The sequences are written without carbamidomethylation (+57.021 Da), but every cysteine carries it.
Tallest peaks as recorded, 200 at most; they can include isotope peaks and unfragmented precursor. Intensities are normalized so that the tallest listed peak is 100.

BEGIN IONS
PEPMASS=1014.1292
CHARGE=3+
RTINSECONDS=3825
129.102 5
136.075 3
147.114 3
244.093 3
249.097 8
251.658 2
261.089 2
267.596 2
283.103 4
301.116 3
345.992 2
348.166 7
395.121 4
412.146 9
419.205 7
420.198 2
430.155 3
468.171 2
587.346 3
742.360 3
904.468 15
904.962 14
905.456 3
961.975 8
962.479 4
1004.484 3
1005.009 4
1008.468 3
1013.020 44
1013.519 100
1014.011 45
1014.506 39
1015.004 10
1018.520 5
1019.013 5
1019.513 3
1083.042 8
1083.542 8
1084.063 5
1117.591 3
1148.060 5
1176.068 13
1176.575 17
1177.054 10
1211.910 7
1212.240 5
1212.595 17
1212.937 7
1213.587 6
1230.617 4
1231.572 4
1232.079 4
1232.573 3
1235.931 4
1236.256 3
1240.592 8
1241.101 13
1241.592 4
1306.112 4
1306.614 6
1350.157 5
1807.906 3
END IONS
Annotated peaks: 147.114 = y1 +K, 1117.591 = y9, 1807.906 = y15, 904.468 = y15^2, 961.975 = y16^2 +D, 1018.520 = y17^2 +L, 1083.042 = y18^2 +E, 1176.068 = y20^2 +GE, 1240.592 = y21^2 +E, 1306.112 = y22^2 +M, 301.116 = b3 +EGN, 430.155 = b4 +E, 129.102 = y1-H2O, 1230.617 = y10-H2O, 1231.572 = y21-H2O^2, 283.103 = b3-H2O, 412.146 = b4-H2O, 1008.468 = p-NH3^3, 244.093 = int. NE, 261.089 = int. EM, 136.075 = Imm-Y, 904.962 = y15^2 13C, 905.456 = y15^2 13C2, 962.479 = y16^2 13C, 1019.013 = y17^2 13C, 1019.513 = y17^2 13C2, 1083.542 = y18^2 13C, 1176.575 = y20^2 13C, 1232.079 = y21-H2O^2 13C, 1232.573 = y21-H2O^2 13C2, 1241.101 = y21^2 13C, 1306.614 = y22^2 13C
Likeliest peptide: EGNEMEGEELDPLDAYMEEVKEEVKK (90%)
Modified residues: none; Elemental formula: C128H202N30O51S2; Share of listed intensity explained: 34%; Bond coverage: 10 of 25; Protein's organism: Homo sapiens; Order taken from the database: E1-N3, G7-E8, P12-M17, E18-K25

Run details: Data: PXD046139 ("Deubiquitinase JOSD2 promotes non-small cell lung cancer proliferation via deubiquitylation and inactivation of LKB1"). Sample source (organism): Homo sapiens. Sample conditions: material: cell lysate affinity pull-down. Proteolysis was carried out with trypsin. Fragmentation: HCD; instrument: Q Exactive Plus.